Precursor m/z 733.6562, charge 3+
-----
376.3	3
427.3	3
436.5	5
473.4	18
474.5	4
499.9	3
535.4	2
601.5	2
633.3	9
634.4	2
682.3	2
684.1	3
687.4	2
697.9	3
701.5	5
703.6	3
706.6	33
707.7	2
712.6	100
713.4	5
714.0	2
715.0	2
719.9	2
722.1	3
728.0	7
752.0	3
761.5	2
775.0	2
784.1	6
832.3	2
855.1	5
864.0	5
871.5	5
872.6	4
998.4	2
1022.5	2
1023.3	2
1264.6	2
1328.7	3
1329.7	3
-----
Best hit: (+229.16)-DC(+57.02)M(+15.99)GC(+57.02)EAC(+57.02)VHTC(+57.02)PK(+229.16), probability 0.80
Precursor neutral mass: 2197.947 Da
Peak identities: {"376.3": "y1", "473.4": "y2", "474.5": "y2 isotope", "535.4": "b7^2+", "601.5": "y8^2+", "633.3": "y3", "634.4": "y3 isotope", "864.0": "b12^2+", "871.5": "y5", "998.4": "b6", "1328.7": "b9"}

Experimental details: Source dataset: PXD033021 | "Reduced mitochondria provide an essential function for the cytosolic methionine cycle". Sample: Paratrimastix pyriformis. Conditions of this sample: material: cells; tmt channels: differential centrifugation subcellular fractions (LOPIT). The digestion used trypsin. Setup: Orbitrap Fusion, CID. Fragment m/z values are accurate only to about 0.5.